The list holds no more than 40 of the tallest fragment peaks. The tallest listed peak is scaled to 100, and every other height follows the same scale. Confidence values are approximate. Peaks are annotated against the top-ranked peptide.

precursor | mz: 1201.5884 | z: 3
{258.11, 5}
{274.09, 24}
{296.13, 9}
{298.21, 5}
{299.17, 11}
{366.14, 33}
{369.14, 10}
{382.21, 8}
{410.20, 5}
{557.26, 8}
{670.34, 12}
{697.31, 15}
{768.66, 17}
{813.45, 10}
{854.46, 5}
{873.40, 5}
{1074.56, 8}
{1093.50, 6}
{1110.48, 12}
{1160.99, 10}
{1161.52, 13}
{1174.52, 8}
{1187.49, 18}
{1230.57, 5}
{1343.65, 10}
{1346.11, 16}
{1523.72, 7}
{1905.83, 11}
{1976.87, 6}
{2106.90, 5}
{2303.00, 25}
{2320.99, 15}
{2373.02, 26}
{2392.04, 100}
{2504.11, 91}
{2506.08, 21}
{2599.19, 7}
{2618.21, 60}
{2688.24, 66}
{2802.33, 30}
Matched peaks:
296.13	b_3
697.31	b_6
1093.50	b_10
1230.57	b_11
1343.65	b_12
1905.83	b_17
1976.87	b_18
1110.48	b_20++
2320.99	b_21
1160.99	b_21++
2392.04	b_22
2618.21	b_24
2802.33	b_26
670.34	y_6-H2O
2303.00	b_21-H2O
258.11	EQ internal
298.21	AIL internal
299.17	QGL internal
Call: SAHLC[Carbamidomethyl]QPEGIHIC[Carbamidomethyl]DGTEAENTAILALLEEQGLI
Reliability: fairly high, 90%
PTMs: carbamidomethylation on C5 and carbamidomethylation on C13
Mass error: +1.1 ppm
Share of listed intensity explained: 46%
Cleavages seen: 12 of 32
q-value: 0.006
From protein: Phosphoenolpyruvate carboxykinase [GTP], mitochondrial (Pck2, Q8BH04)
Taxon: Mus musculus
Measured neutral mass: 3601.743 Da
Order taken from the database: S1-H3, L4-Q6, P7-I10, C13-E17, E19-N20, A25-L26, L27-I33

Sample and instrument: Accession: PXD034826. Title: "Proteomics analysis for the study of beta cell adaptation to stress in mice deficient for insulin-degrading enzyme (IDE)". The sample comes from Mus musculus. Proteolysis was carried out with trypsin. What were the spectra measured on? timsTOF. Where isotope peaks gave a fragment's charge, it was converted to its singly charged m/z.